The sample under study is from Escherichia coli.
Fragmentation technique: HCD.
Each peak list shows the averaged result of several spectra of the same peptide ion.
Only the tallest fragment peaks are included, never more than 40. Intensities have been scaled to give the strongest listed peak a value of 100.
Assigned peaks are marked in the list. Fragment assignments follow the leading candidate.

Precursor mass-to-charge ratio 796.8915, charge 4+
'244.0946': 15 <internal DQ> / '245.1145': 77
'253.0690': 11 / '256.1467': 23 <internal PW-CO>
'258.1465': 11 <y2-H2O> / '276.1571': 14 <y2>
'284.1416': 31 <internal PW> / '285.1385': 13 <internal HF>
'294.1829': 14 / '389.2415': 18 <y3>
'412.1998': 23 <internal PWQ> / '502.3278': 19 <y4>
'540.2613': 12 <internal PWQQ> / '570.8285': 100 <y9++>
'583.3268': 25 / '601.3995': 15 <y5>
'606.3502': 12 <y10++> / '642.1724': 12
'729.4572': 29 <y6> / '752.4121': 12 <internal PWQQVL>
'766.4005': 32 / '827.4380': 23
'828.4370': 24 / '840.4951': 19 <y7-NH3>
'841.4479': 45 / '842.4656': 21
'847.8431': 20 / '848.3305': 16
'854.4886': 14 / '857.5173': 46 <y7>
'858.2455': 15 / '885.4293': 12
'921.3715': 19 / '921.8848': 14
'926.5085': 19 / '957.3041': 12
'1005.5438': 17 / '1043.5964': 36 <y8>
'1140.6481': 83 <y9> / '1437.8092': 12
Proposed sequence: GNC(cam)DSEVDQM(ox)LLHFPITAPWQQVLLEK (fairly confident)
Monoisotopic mass: 3183.5369 Da
Explained intensity: 54%
Bonds covered: 9 of 26